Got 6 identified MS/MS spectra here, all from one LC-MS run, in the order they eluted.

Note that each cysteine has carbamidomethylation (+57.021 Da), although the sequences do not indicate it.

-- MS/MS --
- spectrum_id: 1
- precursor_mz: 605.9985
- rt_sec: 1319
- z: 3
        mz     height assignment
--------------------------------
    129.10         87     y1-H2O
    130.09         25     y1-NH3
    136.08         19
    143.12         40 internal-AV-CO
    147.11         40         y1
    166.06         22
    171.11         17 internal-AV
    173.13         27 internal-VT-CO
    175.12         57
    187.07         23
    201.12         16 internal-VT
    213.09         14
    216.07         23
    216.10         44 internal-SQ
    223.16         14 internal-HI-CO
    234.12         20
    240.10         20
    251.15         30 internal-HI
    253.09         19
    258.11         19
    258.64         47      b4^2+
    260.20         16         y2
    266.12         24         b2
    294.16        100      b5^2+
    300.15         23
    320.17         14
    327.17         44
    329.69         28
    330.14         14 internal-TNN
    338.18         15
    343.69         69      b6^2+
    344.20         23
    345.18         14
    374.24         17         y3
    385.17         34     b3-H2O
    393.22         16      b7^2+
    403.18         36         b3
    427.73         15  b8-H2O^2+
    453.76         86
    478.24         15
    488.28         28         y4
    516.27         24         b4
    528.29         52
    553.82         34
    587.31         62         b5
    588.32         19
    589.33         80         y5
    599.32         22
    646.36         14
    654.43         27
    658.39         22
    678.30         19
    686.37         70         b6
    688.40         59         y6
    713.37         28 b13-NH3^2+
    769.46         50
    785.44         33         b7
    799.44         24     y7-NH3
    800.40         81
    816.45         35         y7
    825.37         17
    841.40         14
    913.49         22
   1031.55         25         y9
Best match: HQHIAVVSQQVTNNLK
Estimated probability: 99%
Lower-ranked matches: n/a
Share of listed intensity explained: 57%; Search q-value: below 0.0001

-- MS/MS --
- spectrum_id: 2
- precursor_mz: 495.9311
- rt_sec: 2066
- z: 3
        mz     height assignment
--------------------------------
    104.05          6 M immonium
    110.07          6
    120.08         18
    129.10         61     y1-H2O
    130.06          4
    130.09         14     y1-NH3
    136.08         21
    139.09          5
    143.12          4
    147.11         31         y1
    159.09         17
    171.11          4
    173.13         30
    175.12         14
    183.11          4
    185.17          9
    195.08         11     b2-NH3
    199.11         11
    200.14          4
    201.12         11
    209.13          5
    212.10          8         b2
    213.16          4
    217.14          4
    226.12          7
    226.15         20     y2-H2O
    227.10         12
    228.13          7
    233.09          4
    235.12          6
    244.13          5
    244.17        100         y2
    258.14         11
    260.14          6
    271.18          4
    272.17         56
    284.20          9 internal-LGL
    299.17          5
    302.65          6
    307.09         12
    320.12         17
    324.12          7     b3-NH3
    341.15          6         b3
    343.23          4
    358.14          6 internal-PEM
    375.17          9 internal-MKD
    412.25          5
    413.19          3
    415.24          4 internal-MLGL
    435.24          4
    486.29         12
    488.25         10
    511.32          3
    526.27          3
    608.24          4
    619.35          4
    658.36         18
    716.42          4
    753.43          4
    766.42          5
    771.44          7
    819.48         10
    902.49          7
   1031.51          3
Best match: NPEMLGLLMKDPK
Estimated probability: 90%
Lower-ranked matches: n/a
Share of listed intensity explained: 40%; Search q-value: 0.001

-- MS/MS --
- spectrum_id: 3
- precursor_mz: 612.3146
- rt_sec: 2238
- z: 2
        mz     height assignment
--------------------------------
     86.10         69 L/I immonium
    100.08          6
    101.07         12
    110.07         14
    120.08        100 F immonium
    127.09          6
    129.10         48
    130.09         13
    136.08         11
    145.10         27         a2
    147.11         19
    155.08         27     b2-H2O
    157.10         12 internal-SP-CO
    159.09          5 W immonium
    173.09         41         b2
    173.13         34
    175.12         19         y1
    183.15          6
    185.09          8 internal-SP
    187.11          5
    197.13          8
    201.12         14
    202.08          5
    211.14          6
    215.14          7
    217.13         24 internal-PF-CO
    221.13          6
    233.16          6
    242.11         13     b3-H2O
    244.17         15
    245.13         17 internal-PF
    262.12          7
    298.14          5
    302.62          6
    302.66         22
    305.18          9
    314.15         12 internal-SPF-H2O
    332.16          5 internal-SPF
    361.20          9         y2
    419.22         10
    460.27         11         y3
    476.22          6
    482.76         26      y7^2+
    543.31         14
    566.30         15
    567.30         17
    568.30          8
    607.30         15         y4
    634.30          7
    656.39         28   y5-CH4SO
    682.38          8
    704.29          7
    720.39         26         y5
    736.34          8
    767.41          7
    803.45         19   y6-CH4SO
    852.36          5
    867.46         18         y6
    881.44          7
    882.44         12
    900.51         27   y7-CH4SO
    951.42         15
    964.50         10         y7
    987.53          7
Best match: ATSPFLM[Oxidation]VWR
Estimated probability: 99%
Lower-ranked matches: n/a
Share of listed intensity explained: 56%; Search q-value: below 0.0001

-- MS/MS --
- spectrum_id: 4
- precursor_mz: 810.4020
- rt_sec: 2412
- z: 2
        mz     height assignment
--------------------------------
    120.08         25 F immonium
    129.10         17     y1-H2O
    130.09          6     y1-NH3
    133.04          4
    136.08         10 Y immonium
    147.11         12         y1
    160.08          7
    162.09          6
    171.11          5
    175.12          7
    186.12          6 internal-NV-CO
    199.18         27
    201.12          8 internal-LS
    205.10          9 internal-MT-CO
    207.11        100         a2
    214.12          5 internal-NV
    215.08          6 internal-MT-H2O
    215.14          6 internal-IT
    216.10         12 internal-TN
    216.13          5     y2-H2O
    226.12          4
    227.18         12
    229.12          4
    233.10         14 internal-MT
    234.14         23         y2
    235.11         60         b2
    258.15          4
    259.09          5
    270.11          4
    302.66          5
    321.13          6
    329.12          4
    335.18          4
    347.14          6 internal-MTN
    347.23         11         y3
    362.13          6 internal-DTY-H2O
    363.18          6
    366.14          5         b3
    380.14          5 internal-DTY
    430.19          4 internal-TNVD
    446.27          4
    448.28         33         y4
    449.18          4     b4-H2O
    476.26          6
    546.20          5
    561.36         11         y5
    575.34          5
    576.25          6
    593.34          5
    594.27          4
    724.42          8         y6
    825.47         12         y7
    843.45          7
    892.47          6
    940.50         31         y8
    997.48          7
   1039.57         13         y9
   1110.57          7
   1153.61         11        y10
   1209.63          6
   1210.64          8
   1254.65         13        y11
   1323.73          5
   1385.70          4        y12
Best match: SFMTNVDTYITLSK
Estimated probability: 99%
Lower-ranked matches: n/a
Share of listed intensity explained: 72%; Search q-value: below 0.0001

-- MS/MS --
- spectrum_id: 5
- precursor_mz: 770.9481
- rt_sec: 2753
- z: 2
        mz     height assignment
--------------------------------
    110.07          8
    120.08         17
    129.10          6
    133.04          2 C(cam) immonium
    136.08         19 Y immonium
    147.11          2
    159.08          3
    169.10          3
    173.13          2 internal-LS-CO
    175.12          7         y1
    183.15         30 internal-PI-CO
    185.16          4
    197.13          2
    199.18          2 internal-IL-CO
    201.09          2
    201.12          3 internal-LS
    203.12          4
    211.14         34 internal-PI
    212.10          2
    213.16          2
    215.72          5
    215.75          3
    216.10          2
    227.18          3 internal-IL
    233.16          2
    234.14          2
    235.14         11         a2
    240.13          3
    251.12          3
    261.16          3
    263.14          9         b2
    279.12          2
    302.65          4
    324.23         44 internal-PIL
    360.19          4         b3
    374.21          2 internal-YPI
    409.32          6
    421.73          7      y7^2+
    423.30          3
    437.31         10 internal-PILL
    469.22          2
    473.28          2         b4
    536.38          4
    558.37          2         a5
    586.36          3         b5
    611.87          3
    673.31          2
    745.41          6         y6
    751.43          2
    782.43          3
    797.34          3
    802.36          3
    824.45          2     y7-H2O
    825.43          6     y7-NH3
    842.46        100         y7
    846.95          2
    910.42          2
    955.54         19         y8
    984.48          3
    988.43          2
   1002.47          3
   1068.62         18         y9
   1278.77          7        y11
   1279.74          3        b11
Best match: VYPILLPPLCLSR
Estimated probability: 99%
Lower-ranked matches: n/a
Share of listed intensity explained: 74%; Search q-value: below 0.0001

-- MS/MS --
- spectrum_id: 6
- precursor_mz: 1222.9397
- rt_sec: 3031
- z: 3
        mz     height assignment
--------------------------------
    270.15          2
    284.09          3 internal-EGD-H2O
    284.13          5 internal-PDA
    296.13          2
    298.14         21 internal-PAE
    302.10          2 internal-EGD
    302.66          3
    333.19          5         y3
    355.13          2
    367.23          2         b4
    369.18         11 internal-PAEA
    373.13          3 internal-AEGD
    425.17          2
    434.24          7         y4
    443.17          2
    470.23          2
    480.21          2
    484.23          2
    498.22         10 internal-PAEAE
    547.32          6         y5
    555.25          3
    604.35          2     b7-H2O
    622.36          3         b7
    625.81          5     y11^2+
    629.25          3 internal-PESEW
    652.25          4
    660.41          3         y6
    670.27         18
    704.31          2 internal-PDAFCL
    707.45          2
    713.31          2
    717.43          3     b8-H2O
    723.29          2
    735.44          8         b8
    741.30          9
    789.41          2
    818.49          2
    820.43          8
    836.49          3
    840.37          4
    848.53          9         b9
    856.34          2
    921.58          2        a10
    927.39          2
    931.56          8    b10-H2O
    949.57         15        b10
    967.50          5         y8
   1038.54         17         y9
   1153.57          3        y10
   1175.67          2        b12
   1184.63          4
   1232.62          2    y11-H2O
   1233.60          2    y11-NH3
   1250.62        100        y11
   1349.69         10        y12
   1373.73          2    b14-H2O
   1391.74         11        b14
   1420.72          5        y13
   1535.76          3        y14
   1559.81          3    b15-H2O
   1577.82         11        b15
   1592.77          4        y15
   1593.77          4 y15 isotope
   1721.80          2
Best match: LPGVGPTLLTPESEWPAEAEGDAVPDAFCLLTSAR
Estimated probability: 99%
Lower-ranked matches: n/a
Share of listed intensity explained: 79%; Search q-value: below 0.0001

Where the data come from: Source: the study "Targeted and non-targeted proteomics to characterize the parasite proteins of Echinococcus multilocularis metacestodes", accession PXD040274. This one is from Echinococcus multilocularis. Sample details: material: metacestode vesicle tissue; method: nanoLC C18, Q Exactive, data-dependent label-free. Digestion protease: trypsin. Precursors were fragmented using HCD.